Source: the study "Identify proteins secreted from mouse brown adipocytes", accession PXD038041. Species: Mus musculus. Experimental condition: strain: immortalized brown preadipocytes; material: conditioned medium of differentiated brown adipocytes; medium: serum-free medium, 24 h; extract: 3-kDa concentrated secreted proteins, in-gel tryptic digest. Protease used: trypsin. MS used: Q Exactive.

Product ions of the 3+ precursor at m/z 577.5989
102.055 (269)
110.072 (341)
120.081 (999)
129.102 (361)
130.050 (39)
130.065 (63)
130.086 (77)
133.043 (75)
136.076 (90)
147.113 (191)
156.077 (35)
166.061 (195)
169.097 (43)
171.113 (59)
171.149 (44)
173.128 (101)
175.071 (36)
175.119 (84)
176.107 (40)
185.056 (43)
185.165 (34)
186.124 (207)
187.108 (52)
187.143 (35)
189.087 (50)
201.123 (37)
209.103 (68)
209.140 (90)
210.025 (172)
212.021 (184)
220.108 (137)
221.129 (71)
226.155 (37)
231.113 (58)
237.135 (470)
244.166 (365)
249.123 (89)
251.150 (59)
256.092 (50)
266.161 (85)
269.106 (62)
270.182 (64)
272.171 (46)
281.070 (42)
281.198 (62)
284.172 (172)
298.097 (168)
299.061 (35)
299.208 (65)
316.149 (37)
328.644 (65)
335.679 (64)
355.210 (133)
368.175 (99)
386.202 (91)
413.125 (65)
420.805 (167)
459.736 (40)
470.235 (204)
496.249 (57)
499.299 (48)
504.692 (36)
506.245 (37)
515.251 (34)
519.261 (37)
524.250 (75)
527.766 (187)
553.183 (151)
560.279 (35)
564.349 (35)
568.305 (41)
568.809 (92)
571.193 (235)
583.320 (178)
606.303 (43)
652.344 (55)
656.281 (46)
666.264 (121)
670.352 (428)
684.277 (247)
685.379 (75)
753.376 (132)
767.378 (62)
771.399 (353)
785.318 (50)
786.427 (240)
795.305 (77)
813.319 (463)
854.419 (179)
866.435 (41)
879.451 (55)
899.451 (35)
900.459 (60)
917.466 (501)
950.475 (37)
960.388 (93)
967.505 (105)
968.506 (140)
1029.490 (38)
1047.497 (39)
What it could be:
- C[Carbamidomethyl]HDGTLEFTSIDAHK (confident)
Mods: carbamidomethylation on C1
Matched intensity: 52%
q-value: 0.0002
Protein's organism: Mus musculus
Residues the ladder does not order: C1-H2, G4-T5
Ions assigned: 102.055 is immonium E, 110.072 is immonium H, 120.081 is immonium F, 129.102 is y1-18, 130.086 is y1-17, 133.043 is a1, 147.113 is y1, 173.128 is SI-28 internal, 189.087 is TS internal, 201.123 is SI internal, 209.103 is AH internal, 221.129 is FT-28 internal, 231.113 is FT-18 internal, 249.123 is FT internal, 266.161 is y2-18, 284.172 is y2, 298.097 is b2, 316.149 is SID internal, 335.679 is y6(2+), 355.210 is y3, 386.202 is y7(2+), 413.125 is b3, 459.736 is y8(2+), 470.235 is y4, 515.251 is y9-18(2+), 553.183 is b5-18, 571.193 is b5, 583.320 is y5, 652.344 is y6-18, 656.281 is a6, 666.264 is b6-18, 670.352 is y6, 684.277 is b6, 771.399 is y7, 795.305 is b7-18, 813.319 is b7, 900.459 is y8-18, 960.388 is b8